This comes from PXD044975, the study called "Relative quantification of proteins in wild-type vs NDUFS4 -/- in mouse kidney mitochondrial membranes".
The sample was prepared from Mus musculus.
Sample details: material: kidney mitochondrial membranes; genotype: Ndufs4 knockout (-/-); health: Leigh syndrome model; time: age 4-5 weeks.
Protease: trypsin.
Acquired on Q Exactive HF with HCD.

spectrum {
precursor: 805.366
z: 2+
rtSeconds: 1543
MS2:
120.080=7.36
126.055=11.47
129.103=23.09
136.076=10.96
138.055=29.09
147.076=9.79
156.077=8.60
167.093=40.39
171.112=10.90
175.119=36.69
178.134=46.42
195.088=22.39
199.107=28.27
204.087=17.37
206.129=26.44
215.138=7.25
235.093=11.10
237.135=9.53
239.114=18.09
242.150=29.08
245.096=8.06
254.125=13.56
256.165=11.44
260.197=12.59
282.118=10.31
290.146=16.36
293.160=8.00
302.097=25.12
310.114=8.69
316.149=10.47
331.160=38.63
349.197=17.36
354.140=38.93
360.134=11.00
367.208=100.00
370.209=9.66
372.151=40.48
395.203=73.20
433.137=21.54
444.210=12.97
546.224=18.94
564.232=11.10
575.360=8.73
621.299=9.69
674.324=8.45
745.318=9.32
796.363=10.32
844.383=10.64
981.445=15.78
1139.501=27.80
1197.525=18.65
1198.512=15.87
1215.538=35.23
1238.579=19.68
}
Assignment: LSGHPEFEAGNVHTD, probability 85%
Mods: none | Molecular formula: C69H100N20O25 | Explained intensity: 38% | Bonds covered: 5 of 14 | Source protein: Methylcrotonoyl-CoA carboxylase subunit alpha, mitochondrial (Mccc1, Q99MR8) | Organism: Mus musculus | Measured neutral mass: 1608.717 Da | Cleavage: one end was not made by the enzyme
Peak assignments: 120.080 imm F, 235.093 y2, 282.118 internal SGH, 354.140 y3-H2O, 367.208 a4, 372.151 y3, 395.203 b4, 621.299 b6, 796.363 parent-H2O++, 1139.501 b11, 1197.525 y11-H2O, 1198.512 y11-NH3, 1215.538 y11, 1238.579 b12